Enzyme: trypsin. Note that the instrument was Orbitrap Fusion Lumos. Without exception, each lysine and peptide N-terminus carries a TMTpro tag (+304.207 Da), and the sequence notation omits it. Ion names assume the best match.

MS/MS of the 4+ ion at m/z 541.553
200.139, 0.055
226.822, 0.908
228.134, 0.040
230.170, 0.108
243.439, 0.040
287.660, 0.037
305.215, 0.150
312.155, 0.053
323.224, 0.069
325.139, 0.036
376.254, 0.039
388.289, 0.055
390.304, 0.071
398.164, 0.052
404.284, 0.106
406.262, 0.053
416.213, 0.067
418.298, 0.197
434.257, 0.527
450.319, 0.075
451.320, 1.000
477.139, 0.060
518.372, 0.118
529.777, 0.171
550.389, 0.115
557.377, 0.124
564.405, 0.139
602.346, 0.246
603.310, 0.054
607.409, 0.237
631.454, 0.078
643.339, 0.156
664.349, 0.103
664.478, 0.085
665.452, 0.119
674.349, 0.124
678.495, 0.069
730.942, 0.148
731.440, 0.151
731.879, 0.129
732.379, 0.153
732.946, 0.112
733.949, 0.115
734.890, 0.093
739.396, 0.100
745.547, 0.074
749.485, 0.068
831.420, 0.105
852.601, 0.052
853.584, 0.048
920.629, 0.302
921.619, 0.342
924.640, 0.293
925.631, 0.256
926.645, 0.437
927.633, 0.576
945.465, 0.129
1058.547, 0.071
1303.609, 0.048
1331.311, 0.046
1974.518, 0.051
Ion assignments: {"y1": 451.32, "b1": 434.26, "b3": 602.35, "y3": 607.41, "tag ion": 305.22, "b6": 945.47, "y2": 550.39, "b5": 831.42, "b7": 1058.55, "y5": 749.49, "a1": 406.26, "internal PAND": 398.16, "internal AGV": 228.13}
Likeliest peptide: EPANDNINLEAAGVK
Estimated probability: 99%
Molecular formula: C81[13C]14H157N21[15N]4O31; Monoisotopic mass: 2162.1828 Da; Matched intensity: 29%; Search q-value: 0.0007; Measured neutral mass: 2162.183 Da